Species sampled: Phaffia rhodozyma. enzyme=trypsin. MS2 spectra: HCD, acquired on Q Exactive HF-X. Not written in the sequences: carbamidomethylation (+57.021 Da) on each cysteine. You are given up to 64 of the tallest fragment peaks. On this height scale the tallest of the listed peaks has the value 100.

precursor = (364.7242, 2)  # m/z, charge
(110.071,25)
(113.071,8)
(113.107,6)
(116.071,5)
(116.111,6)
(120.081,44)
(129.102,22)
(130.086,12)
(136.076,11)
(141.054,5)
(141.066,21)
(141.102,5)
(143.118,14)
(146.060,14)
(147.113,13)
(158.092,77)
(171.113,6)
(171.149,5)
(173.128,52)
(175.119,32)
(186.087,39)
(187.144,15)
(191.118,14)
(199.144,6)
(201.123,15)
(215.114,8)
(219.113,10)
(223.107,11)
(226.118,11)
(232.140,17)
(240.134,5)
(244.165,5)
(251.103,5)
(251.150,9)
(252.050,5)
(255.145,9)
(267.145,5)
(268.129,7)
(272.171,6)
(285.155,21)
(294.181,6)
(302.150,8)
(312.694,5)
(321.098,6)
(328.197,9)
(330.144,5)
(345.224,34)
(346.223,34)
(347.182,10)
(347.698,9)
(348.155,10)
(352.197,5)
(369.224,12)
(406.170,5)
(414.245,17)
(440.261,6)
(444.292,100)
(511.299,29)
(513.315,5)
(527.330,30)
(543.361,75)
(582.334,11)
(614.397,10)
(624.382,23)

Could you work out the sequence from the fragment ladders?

Precursor m/z 364.7242, charge 2+, neutral mass 727.434 Da.

Reading the y ions from the C-terminus, with water plus a proton (19.018) as the start:
y1 175.119: +156.101 = R
y2 232.140: +57.021 = G
y3 345.224: +113.084 = L/I
y4 444.292: +99.068 = V
y5 543.361: +99.069 = V
y6 614.397: +71.036 = A
Remainder from the last y ion to MH+: 114.04 = N

With a proton (1.007) as the starting point, the b ladder from the N-terminus reads:
b2 186.087: +185.080 = a gap (could be A + N, or G + Q, in either order)
b3 285.155: +99.068 = V

Peptide matched to the spectrum: NAVVLGR, computed mass 727.434 Da. Telling L from I takes more than these masses.

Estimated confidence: almost certain, 99%
Peak assignments:
- 143.12: internal-AV-CO
- 158.09: a2
- 171.11: internal-AV
- 171.15: internal-VV-CO
- 175.12: y1
- 186.09: b2
- 199.14: internal-VV
- 215.11: y2-NH3
- 232.14: y2
- 267.15: b3-H2O
- 268.13: b3-NH3
- 285.16: b3
- 328.20: y3-NH3
- 345.22: y3
- 444.29: y4
- 543.36: y5
- 614.40: y6